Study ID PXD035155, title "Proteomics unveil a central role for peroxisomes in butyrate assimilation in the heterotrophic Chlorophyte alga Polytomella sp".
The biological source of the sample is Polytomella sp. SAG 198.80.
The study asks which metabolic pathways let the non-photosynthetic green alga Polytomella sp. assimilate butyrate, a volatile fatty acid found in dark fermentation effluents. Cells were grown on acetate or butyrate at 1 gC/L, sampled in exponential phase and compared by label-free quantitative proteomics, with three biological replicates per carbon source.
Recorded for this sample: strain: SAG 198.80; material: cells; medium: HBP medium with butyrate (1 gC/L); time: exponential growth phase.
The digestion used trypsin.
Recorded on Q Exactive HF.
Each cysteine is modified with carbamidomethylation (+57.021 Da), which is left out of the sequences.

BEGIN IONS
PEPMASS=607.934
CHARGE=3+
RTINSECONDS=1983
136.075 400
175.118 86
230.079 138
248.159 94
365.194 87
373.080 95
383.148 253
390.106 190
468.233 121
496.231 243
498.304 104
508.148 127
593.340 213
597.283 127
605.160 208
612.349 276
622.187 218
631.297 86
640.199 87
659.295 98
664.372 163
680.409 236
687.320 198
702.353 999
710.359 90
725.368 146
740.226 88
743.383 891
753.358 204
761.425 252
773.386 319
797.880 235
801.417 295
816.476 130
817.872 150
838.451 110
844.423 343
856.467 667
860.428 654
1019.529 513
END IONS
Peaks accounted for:
* 248.16 = y2 +TK
* 498.30 = y4 +HL
* 612.35 = y5 +N
* 743.38 = y6 +M
* 856.47 = y7 +I
* 1019.53 = y8 +Y
* 390.11 = b3 +CND
* 640.20 = b5 +YS
* 725.37 = y6-H2O
* 838.45 = y7-H2O
* 373.08 = b3-NH3
* 622.19 = b5-H2O
* 365.19 = internal NHL
* 383.15 = internal MNH
* 496.23 = internal IMNH
* 136.08 = immonium Y
Putative IDs:
* CNDYSYYIMNHLTK	99%
PTMs: only the fixed ones
Molecular formula: C80H116N20O25S2
Calculated mass: 1820.7862 Da
Explained intensity: 44%
Backbone bonds with an ion: 8 of 13
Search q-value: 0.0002
From protein: mitochondrial processing peptidase (PPAR00522_LOCUS13793, A0A7S0V6E6)